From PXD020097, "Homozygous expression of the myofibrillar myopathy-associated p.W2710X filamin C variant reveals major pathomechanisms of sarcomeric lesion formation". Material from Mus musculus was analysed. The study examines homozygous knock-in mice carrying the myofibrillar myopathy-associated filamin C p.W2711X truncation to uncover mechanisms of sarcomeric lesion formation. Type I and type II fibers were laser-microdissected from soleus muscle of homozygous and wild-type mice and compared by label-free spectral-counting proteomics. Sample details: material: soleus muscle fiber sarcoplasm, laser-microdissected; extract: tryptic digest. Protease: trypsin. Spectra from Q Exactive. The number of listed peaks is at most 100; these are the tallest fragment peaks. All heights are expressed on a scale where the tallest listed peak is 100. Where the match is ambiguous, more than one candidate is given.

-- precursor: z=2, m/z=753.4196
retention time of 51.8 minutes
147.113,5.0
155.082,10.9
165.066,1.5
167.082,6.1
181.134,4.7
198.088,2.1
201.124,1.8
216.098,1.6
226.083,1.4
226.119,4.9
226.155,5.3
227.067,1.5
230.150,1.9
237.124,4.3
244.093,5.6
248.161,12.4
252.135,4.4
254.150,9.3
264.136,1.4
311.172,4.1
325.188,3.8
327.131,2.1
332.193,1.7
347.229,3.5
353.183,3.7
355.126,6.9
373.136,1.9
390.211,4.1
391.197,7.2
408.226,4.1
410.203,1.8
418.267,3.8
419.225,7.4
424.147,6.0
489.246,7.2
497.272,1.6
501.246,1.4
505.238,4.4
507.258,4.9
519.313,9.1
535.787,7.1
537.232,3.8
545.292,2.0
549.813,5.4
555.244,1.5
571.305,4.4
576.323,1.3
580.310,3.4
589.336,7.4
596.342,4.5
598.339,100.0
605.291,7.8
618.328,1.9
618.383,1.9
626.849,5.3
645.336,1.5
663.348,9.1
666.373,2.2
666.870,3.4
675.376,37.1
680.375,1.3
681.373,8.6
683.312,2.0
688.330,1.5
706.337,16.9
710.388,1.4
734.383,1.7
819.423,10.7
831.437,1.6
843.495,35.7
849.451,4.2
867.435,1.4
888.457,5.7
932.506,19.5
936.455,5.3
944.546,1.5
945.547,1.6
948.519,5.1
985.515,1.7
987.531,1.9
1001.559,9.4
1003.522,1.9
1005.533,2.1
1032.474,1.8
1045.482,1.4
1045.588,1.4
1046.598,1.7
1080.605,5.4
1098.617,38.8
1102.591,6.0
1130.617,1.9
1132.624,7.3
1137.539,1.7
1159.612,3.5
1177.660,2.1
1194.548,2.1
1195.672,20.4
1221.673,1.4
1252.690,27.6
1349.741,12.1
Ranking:
#1 [Carbamidomethyl]-VPGPPGTPQVTAVTK [70%]
Neutral mass: 1504.825 Da
Matched peaks: y1 at 147.113, internal PG at 155.082, internal VT at 201.124, internal PQ at 226.119, a2 at 226.155, y2-H2O at 230.150, y2 at 248.161, internal PGP at 252.135, b2 at 254.150, b3 at 311.172, internal PQV at 325.188, y3 at 347.229, internal PPGT at 353.183, b4-H2O at 390.211, b4 at 408.226, y4 at 418.267, internal PQVTA at 497.272, internal PGPPGT at 507.258, y5 at 519.313, y11(2+) at 549.813, internal PGTPQV at 580.310, y12-H2O(2+) at 589.336, internal PQVTAV at 596.342, y12(2+) at 598.339, y6 at 618.383, y13(2+) at 626.849, b7-H2O at 645.336, b7 at 663.348, y14-H2O(2+) at 666.373, y14-H2O(2+) isotope at 666.870, y14(2+) at 675.376, y8 at 843.495, b9 at 888.457, y9 at 944.546, y9 isotope at 945.547, b10 at 987.531, y10 at 1001.559, y11-H2O at 1080.605, y11 at 1098.617, b12 at 1159.612, y12-H2O at 1177.660, y12 at 1195.672, y13 at 1252.690, y14 at 1349.741